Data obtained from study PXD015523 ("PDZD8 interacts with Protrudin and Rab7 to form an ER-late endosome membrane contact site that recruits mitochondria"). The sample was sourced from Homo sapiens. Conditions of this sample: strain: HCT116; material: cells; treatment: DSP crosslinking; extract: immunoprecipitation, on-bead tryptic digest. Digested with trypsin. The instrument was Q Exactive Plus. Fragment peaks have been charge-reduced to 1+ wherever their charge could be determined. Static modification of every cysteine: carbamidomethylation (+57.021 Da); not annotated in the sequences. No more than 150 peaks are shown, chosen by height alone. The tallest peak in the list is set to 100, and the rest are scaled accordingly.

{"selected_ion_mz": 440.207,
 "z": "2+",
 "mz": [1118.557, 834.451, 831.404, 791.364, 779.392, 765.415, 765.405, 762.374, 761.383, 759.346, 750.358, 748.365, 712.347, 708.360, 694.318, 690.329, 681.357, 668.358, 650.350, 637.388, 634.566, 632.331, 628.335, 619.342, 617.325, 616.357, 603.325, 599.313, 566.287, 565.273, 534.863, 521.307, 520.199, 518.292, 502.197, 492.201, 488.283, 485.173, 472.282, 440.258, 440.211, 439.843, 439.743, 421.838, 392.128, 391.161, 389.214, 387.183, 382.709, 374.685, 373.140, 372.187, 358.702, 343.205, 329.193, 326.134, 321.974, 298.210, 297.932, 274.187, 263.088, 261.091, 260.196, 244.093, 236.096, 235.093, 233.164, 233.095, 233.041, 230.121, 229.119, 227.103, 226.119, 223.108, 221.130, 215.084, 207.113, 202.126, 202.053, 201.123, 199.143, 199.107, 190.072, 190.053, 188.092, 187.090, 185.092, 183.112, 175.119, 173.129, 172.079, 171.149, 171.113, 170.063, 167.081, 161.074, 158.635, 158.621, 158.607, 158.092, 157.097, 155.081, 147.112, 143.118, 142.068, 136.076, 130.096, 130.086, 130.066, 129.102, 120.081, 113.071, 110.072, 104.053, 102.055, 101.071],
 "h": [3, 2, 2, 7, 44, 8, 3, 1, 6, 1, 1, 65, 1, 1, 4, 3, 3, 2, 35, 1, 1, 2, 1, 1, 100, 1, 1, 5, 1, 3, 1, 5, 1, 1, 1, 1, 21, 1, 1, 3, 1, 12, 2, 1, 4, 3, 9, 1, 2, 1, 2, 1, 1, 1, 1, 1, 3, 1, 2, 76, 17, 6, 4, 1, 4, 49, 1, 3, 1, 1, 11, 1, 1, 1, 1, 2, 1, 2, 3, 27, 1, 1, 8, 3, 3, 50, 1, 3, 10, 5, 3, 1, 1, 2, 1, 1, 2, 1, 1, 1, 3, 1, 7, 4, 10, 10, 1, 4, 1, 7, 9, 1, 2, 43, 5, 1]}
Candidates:
1. MMEVDVR (prob. 99%)
Elemental formula: C35H62N10O12S2
Calculated monoisotopic mass: 878.3990 Da
Matched intensity: 57%
Bond coverage: 6 of 6
Protein match: Sphingosine-1-phosphate lyase 1 (SGPL1, O95470)
Position in protein: 264-270
Taxon: Homo sapiens
Explained peaks:
* 102.055 = immonium E
* 104.053 = immonium M
* 158.092 = y1-NH3
* 175.119 = y1
* 201.123 = internal-EV-CO
* 202.126 = internal-EV-CO isotope
* 229.119 = internal-EV
* 230.121 = internal-EV isotope
* 233.095 = internal-ME-CO
* 235.093 = a2
* 236.096 = a2 isotope
* 261.091 = internal-ME
* 263.088 = b2
* 274.187 = y2
* 372.187 = y3-NH3
* 374.685 = y6 2+
* 389.214 = y3
* 392.128 = b3
* 488.283 = y4
* 599.313 = y5-H2O
* 617.325 = y5
* 748.365 = y6